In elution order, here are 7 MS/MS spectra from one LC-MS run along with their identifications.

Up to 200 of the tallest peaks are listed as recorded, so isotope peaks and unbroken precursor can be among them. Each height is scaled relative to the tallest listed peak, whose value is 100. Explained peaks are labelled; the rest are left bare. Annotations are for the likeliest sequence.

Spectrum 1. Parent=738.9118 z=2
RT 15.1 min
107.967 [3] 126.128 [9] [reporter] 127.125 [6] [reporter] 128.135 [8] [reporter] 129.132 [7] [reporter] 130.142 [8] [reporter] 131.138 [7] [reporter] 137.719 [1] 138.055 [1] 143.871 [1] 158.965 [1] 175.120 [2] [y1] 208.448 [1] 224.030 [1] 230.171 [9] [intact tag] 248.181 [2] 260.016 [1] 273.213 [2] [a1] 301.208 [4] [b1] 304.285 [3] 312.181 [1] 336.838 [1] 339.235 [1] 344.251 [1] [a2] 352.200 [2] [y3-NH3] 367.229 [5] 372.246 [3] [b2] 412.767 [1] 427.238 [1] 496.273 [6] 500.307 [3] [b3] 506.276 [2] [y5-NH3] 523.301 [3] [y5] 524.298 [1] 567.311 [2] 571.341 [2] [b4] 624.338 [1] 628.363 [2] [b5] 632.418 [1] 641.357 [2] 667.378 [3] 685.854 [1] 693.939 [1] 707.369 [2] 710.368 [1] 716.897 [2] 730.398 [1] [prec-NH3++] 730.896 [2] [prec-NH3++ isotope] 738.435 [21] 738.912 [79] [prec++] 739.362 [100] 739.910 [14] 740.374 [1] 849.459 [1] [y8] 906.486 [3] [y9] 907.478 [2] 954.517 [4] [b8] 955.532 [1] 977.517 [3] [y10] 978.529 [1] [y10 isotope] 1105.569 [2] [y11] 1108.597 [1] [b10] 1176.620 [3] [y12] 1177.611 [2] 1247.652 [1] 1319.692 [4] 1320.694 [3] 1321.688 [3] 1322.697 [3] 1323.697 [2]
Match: [TMT6plex]-AAQAGPTQPGPPR, probability 99%
Elemental formula: C61[13C]4H106N19[15N]O19 | Theoretical neutral mass: 1475.8048 Da | Matched intensity: 47%

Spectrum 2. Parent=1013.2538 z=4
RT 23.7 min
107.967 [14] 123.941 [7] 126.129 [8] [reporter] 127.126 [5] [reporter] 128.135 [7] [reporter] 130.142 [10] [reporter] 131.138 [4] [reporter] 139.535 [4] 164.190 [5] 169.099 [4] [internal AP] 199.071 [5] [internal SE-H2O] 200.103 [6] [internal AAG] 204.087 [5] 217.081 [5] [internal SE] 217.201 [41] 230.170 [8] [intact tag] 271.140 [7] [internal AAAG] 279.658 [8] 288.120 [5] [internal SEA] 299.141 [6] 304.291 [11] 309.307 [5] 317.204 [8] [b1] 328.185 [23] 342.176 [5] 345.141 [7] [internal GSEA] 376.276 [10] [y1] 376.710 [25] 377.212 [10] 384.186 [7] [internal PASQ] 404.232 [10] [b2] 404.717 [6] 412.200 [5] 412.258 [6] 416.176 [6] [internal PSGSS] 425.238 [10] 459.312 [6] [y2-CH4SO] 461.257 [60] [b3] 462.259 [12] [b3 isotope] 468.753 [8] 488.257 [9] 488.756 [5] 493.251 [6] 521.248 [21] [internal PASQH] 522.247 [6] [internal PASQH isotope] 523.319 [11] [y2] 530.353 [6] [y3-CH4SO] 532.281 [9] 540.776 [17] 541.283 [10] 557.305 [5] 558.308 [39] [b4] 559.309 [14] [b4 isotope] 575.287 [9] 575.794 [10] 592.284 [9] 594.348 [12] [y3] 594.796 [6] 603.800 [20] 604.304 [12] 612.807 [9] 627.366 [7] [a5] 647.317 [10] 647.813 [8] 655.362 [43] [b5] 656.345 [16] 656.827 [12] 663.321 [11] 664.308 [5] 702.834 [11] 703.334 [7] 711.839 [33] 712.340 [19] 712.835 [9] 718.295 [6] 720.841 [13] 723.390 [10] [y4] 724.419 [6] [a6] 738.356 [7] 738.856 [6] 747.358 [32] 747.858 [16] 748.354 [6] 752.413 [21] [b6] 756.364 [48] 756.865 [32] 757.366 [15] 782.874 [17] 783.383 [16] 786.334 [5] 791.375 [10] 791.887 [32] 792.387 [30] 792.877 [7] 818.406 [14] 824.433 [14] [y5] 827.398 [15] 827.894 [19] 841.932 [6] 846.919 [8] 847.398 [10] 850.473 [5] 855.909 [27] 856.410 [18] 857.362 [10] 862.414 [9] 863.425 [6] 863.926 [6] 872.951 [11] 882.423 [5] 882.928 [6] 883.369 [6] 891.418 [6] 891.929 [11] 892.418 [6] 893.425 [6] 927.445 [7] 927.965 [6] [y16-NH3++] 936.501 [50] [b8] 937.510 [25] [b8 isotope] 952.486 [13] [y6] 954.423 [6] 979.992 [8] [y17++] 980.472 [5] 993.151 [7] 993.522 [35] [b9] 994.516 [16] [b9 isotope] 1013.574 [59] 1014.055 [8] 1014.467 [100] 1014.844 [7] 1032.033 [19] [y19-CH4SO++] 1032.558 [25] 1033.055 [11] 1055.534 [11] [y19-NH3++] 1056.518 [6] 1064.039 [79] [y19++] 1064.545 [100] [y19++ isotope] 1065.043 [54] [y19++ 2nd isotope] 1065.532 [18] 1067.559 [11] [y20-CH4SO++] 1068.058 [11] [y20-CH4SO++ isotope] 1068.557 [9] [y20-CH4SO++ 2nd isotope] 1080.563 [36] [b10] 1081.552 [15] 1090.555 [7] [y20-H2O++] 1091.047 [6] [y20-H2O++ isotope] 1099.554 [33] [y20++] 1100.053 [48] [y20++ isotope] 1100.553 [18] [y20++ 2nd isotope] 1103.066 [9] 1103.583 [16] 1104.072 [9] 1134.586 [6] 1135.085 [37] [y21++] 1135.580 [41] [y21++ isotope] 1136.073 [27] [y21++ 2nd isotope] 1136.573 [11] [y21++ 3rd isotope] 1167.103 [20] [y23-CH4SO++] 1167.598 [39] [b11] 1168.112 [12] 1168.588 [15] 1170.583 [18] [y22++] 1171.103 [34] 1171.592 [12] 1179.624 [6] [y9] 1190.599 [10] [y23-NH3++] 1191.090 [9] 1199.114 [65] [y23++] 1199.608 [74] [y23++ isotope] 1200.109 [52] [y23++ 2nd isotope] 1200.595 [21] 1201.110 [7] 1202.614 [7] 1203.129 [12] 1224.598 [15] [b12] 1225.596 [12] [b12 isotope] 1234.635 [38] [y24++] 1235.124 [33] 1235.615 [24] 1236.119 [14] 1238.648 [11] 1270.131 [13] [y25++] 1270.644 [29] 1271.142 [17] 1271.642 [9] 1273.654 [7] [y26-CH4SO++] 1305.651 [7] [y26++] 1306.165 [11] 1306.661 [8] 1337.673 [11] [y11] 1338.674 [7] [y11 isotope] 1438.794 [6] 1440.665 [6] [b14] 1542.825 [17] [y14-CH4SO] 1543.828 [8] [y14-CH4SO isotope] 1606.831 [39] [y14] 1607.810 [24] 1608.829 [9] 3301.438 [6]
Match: [TMT6plex]-SSGPPPPSGSSGSEAAAGAAAPASQHPATGTGAVQTEAM[Oxidation]K[TMT6plex], probability 99%
Elemental formula: C163[13C]8H275N47[15N]2O62S | Theoretical neutral mass: 4048.9802 Da | Matched intensity: 49%

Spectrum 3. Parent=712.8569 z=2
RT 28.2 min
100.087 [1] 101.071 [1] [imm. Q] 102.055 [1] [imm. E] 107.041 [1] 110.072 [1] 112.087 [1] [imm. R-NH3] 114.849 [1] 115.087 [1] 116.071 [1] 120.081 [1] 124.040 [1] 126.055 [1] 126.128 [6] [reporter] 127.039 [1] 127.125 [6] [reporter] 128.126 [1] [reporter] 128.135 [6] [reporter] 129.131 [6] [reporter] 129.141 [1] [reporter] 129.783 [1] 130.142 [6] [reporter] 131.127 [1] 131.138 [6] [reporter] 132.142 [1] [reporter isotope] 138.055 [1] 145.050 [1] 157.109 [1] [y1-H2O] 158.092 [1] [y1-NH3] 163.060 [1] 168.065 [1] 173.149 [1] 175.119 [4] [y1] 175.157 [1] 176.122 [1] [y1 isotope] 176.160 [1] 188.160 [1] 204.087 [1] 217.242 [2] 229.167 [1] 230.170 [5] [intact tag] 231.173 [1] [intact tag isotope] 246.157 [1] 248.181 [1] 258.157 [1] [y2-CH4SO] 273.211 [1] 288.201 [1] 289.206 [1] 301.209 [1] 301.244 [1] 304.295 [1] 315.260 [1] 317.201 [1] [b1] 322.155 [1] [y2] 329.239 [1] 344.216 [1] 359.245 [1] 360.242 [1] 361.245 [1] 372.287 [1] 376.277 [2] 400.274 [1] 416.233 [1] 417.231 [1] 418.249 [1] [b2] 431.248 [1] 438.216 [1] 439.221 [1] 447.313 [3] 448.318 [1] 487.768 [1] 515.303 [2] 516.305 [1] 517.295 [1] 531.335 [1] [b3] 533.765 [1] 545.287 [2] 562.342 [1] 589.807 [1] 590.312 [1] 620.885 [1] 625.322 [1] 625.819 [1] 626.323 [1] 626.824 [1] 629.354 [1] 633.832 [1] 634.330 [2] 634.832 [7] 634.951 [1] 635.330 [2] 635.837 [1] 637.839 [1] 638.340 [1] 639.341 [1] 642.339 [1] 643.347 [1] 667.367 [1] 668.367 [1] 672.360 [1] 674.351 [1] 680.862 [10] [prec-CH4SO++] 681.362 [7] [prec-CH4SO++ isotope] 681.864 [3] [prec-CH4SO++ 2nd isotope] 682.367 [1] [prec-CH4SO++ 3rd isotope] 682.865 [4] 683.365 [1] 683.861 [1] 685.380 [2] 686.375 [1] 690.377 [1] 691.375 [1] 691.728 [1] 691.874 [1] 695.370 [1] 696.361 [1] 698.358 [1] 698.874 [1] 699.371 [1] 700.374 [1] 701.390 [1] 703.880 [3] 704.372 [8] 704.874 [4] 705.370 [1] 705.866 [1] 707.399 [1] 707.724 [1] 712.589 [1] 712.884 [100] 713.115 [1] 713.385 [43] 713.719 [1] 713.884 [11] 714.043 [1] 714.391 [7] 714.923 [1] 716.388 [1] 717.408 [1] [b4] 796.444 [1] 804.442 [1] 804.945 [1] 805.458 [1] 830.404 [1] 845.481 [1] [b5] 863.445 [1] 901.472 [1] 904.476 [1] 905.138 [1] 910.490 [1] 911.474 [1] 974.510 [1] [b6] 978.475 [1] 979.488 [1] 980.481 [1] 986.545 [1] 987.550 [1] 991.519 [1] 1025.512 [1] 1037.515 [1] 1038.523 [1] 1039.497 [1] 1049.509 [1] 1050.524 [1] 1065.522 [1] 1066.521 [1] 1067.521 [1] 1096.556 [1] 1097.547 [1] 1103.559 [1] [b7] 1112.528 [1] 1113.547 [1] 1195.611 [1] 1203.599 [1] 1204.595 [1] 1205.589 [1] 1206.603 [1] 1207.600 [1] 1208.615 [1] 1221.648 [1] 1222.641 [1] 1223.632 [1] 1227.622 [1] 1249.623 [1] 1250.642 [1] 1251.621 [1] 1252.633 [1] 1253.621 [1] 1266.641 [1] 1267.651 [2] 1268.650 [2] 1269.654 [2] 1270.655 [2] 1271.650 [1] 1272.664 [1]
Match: [TMT6plex]-STLWQEEM[Oxidation]R, probability 90%
Elemental formula: C58[13C]4H98N15[15N]O20S | Theoretical neutral mass: 1423.6969 Da | Matched intensity: 21% | Protein's organism: Rattus norvegicus
Apparently also in the isolation window: [TMT6plex]-VADNSFDAK[TMT6plex] (2+), giving 376.277 -> y1, 400.274 -> b2, 447.313 -> y2, 515.303 -> b3, 562.342 -> y3, 796.444 -> y5, 863.445 -> b6, 910.490 -> y6, 978.475 -> b7, 1025.512 -> y7, 1049.509 -> b8, 1096.556 -> y8

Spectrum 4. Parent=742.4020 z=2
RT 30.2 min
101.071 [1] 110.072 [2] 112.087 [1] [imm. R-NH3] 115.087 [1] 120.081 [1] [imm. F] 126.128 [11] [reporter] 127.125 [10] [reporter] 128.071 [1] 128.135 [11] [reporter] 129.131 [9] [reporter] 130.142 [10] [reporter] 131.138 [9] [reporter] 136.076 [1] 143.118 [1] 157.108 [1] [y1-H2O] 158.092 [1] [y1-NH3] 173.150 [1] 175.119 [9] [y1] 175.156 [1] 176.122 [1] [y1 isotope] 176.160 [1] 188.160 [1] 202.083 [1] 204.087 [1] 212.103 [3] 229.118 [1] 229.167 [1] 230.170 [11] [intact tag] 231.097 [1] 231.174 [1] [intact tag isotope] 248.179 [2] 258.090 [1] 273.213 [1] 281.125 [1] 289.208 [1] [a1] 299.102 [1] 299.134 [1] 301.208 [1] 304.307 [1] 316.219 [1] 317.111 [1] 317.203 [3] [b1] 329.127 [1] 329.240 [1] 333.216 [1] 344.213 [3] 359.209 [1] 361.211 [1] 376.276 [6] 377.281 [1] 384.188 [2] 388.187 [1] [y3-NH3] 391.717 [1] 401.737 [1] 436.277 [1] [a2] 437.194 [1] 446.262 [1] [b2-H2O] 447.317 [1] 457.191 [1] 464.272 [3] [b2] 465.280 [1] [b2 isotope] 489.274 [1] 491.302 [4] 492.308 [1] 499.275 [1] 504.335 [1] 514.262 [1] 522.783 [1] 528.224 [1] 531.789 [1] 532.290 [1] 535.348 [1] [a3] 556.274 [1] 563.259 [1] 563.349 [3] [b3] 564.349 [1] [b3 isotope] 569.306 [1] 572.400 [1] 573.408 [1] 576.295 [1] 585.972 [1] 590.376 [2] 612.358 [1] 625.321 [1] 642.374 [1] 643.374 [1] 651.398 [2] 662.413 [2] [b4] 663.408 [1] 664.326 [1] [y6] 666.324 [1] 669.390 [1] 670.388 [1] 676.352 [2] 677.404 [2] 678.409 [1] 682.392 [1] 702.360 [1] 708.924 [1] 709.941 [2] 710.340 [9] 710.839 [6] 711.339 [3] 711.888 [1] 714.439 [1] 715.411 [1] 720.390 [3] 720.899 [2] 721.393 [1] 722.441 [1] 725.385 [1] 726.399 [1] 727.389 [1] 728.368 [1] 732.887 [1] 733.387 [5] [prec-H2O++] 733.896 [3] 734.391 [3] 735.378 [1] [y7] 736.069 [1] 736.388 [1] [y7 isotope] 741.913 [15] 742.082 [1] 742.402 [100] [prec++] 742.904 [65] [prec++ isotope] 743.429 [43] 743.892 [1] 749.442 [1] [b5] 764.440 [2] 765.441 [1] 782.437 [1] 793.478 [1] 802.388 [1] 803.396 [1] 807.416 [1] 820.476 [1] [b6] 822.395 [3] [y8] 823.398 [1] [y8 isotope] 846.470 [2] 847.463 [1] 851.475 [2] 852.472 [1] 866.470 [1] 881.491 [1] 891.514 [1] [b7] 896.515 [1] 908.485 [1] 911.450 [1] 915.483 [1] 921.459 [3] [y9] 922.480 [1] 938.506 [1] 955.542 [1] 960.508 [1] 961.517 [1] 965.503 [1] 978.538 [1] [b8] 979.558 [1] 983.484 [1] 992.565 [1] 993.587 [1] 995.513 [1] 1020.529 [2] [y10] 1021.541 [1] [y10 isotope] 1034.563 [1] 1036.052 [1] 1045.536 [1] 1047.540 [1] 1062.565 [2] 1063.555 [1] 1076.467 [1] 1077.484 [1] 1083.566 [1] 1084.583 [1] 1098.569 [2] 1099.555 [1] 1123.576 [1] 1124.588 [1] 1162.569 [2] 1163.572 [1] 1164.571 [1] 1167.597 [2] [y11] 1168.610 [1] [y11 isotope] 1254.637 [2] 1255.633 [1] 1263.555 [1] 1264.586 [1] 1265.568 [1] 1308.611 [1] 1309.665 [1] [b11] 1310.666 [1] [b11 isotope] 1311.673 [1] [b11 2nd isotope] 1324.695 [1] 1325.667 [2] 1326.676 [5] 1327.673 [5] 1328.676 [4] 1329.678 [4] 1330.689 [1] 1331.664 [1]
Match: [TMT6plex]-SFVVSAASTTER, probability 99%
Elemental formula: C61[13C]4H107N16[15N]O22 | Theoretical neutral mass: 1482.7881 Da | Matched intensity: 56% | Protein's organism: Rattus norvegicus

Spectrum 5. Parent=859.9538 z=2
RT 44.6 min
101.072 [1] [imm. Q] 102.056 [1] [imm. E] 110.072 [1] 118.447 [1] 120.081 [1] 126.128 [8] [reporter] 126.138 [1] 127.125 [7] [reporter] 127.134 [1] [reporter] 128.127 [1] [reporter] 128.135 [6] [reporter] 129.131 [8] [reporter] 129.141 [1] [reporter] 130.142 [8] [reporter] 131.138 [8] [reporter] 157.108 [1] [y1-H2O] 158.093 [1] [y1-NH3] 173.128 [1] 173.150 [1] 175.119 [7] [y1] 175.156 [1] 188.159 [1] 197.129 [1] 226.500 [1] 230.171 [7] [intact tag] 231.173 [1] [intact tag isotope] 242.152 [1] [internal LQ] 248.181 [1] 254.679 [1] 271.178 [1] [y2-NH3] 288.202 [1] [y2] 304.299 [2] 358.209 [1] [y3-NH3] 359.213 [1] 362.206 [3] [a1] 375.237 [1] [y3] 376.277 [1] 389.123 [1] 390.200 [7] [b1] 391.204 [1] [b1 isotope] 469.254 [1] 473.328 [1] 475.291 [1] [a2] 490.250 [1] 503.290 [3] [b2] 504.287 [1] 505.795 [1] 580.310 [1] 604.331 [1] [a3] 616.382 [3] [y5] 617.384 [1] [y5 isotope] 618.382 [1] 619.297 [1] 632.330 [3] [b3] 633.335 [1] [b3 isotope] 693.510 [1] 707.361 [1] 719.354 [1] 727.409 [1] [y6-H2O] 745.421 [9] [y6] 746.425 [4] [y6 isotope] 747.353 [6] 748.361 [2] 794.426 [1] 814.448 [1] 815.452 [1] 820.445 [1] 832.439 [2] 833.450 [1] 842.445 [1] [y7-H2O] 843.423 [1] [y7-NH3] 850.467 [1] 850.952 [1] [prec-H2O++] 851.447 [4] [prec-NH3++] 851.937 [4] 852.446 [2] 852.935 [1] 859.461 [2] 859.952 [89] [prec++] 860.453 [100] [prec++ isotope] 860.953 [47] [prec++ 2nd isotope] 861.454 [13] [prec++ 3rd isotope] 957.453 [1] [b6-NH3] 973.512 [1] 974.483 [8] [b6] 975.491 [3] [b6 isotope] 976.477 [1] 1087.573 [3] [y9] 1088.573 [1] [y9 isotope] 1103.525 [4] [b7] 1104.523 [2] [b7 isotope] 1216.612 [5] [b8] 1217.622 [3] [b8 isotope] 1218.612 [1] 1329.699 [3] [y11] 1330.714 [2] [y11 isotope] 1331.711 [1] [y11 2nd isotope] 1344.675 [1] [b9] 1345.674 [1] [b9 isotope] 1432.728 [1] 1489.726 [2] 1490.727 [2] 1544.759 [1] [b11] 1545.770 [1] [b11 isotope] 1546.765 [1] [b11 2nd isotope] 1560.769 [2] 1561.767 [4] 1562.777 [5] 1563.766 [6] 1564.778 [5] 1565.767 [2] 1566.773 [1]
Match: [TMT6plex]-C[Carbamidomethyl]IENLDELQSLR, probability 99%
Elemental formula: C69[13C]4H124N19[15N]O25S | Theoretical neutral mass: 1717.8872 Da | Matched intensity: 84%

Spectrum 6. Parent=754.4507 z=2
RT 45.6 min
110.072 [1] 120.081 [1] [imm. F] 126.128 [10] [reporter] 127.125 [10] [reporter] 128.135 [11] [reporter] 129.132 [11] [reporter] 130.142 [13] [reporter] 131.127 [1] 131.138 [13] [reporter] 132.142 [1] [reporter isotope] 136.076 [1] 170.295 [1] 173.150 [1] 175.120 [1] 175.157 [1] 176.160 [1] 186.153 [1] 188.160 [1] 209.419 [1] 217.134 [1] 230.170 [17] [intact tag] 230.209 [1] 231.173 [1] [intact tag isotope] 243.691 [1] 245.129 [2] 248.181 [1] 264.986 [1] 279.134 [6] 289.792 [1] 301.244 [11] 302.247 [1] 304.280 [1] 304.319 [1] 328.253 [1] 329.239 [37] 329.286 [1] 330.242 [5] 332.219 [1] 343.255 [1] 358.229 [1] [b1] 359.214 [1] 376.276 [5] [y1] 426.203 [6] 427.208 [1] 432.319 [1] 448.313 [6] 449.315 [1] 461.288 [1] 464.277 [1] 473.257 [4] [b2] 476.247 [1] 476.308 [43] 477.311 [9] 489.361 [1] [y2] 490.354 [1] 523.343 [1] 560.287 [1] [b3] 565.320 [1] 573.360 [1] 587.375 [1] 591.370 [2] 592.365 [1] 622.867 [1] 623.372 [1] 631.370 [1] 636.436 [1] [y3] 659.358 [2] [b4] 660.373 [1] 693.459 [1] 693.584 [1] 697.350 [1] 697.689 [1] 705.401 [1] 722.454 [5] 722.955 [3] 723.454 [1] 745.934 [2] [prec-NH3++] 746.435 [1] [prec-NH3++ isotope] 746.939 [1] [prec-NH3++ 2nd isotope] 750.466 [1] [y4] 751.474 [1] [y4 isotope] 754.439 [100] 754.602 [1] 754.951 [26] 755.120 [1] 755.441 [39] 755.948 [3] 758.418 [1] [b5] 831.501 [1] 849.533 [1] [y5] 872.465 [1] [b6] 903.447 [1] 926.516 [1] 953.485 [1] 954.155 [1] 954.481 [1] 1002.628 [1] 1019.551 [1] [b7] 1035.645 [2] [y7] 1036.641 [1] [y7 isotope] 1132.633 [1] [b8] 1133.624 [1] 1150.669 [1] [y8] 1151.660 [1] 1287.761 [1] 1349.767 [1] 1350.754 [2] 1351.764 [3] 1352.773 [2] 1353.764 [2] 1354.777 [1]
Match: [TMT6plex]-QDSVVNFLK[TMT6plex], probability 90%
Elemental formula: C63[13C]8H116N14[15N]2O19 | Theoretical neutral mass: 1506.8812 Da | Matched intensity: 24% | Protein's organism: Rattus norvegicus

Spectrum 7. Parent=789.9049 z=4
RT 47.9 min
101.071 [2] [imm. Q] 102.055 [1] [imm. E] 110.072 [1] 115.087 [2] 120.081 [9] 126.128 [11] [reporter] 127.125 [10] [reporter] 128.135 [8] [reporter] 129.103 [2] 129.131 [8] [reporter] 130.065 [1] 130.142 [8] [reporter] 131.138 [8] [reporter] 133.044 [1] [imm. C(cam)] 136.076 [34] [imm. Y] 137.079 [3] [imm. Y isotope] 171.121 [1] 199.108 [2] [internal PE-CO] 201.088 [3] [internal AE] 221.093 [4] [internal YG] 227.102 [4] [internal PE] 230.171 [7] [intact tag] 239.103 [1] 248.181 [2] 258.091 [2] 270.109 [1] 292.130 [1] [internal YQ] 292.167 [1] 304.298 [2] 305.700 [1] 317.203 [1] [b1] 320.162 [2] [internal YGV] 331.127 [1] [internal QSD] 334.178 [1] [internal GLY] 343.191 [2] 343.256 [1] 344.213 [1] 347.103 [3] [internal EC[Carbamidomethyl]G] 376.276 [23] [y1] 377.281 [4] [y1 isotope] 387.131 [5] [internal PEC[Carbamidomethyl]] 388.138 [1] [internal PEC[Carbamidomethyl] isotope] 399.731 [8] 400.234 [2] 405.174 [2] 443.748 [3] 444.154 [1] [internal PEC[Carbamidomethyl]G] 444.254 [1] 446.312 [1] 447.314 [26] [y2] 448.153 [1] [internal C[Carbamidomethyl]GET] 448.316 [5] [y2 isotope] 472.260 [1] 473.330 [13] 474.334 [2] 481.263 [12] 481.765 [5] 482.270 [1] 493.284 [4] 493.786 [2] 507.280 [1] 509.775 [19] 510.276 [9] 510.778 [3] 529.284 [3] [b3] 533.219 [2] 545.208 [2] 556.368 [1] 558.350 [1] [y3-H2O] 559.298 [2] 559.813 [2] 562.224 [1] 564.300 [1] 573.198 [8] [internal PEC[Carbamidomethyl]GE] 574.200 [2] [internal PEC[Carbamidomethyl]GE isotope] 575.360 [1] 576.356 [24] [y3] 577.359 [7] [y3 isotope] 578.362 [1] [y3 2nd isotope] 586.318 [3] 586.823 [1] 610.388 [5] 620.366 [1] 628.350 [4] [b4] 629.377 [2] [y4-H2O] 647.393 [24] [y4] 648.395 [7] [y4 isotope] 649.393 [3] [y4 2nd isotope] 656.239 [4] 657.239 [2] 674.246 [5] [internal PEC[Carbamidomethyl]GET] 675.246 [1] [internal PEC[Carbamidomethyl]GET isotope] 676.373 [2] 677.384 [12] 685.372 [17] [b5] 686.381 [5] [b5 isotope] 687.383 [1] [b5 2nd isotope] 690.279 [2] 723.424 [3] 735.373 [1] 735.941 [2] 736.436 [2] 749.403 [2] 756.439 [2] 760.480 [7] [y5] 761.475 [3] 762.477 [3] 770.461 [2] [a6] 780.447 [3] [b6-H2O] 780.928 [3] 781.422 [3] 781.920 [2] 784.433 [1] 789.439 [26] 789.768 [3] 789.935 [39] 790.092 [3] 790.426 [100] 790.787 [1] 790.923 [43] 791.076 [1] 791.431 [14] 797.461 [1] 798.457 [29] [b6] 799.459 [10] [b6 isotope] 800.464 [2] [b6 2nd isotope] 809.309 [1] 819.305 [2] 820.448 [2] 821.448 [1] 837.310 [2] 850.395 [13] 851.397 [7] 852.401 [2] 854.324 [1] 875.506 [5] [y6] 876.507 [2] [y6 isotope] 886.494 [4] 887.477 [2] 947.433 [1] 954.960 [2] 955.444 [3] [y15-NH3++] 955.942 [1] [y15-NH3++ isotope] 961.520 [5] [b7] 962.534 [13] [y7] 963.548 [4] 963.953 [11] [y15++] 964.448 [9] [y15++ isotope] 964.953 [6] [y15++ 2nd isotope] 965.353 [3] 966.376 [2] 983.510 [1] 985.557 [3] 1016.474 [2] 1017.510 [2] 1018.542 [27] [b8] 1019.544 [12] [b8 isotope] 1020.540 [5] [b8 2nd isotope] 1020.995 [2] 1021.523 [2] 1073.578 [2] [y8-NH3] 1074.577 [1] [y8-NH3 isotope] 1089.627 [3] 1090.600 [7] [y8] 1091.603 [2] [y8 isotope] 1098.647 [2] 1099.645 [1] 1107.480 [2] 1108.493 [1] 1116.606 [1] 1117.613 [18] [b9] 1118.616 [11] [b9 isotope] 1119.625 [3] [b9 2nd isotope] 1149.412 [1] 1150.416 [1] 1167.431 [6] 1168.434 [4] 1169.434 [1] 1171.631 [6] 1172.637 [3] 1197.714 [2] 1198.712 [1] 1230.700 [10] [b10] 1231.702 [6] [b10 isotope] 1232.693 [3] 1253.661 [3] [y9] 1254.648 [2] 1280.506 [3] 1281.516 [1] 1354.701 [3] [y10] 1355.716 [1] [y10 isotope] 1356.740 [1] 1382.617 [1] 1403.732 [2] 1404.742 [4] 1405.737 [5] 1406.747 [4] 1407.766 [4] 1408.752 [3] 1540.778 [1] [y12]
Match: [TMT6plex]-SPDVGLYGVIPEC[Carbamidomethyl]GETYQSDLAEAK[TMT6plex], probability 99%
Elemental formula: C133[13C]8H220N30[15N]2O47S | Theoretical neutral mass: 3155.5738 Da | Matched intensity: 49% | Protein's organism: Rattus norvegicus
Apparently also in the isolation window: [TMT6plex]-DFGWDPC[Carbamidomethyl]FQPDGYEQTYAEM[Oxidation]PK[TMT6plex] (4+), giving 473.330 -> y2, 620.366 -> y3, 735.373 -> b4, 749.403 -> y4, 820.448 -> y5, 850.395 -> b5, 983.510 -> y6, 1107.480 -> b7

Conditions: The analysed material came from Rattus norvegicus. The sample: material: adenohypophysis; multiplexed conditions: negative control and GnRH (gonadorelin) treated. Protein cleavage by trypsin. Tandem mass spectra were obtained on Q Exactive HF by means of HCD fragmentation.